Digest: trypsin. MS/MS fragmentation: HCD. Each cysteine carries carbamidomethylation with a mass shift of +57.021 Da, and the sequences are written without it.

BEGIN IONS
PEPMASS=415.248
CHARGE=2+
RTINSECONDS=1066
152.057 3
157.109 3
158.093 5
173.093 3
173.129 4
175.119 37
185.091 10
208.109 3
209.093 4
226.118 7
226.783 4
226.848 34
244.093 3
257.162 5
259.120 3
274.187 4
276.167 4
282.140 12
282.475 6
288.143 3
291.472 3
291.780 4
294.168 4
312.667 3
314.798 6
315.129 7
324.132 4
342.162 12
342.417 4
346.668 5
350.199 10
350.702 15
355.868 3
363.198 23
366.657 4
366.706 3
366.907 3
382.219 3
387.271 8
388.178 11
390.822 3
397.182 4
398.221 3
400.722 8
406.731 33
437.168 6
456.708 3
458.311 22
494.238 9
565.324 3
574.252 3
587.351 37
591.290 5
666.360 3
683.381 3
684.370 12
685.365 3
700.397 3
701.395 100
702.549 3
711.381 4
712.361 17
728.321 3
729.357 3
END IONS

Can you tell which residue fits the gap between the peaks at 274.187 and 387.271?
The difference is 113.084, which corresponds to leucine or isoleucine (L/I), residue mass 113.084.

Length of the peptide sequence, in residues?
Length: 7 residues.

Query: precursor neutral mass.
In daltons, 828.481, from (m/z − 1.00728) × 2.

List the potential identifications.
KNEALVR, confident, 99%

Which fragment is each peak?
- y1, 175.119
- y2, 274.187
- y3, 387.271
- y4, 458.311
- y5, 587.351
- y6, 701.395
- y1-H2O, 157.109
- y1-NH3, 158.093
- y2-NH3, 257.162
- y6-H2O, 683.381
- y6-NH3, 684.370
- b2-NH3, 226.118
- precursor-NH3²⁺, 406.731
- internal NE, 244.093
- internal NEA, 315.129

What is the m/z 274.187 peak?
That peak, m/z 274.187, is y2: the last 2 residues (VR), charge 1+.